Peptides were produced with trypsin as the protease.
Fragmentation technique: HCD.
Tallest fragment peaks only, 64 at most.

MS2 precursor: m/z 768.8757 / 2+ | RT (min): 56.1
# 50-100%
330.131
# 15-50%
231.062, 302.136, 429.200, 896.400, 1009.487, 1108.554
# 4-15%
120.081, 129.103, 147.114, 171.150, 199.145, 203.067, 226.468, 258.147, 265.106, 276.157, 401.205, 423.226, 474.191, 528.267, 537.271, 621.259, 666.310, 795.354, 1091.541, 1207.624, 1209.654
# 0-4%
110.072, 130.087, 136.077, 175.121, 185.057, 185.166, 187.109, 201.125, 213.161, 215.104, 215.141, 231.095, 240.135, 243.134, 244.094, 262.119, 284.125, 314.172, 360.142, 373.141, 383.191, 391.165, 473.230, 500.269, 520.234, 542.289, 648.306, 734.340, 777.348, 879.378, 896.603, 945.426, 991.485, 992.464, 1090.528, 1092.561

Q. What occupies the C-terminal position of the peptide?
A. Lysine (K)

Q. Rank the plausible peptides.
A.
* DDVVVLTEENFEK: 99%

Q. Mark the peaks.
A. 330.131 -> b(3), 429.200 -> b(4), 1009.487 -> y(8), 1108.554 -> y(9), 896.400 -> y(7), 231.062 -> b(2), 302.136 -> a(3), 666.310 -> y(5), 199.145 -> internal VV, 795.354 -> y(6), 537.271 -> y(4), 171.150 -> internal VV-CO, 1207.624 -> y(10), 528.267 -> b(5), 120.081 -> imm F, 423.226 -> y(3), 147.114 -> y(1), 129.103 -> y(1)-H2O, 401.205 -> a(4), 203.067 -> a(2), 1091.541 -> y(9)-NH3, 276.157 -> y(2), 258.147 -> y(2)-H2O, 314.172 -> internal DVV, 130.087 -> y(1)-NH3, 215.141 -> internal LT, 262.119 -> internal NF, 879.378 -> y(7)-NH3, 185.166 -> internal VL-CO, 991.485 -> y(8)-H2O, 648.306 -> y(5)-H2O, 215.104 -> internal DV, 391.165 -> internal ENF, 244.094 -> internal EN, 360.142 -> internal TEE, 992.464 -> y(8)-NH3, 473.230 -> internal LTEE, 777.348 -> y(6)-H2O, 213.161 -> internal VL, 187.109 -> internal DV-CO

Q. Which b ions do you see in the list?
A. b2, b3, b4 and b5.

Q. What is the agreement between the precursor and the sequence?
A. Computed m/z 768.8750, giving +0.9 ppm error.

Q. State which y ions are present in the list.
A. y1, y2, y3, y4, y5, y6, y7, y8, y9 and y10.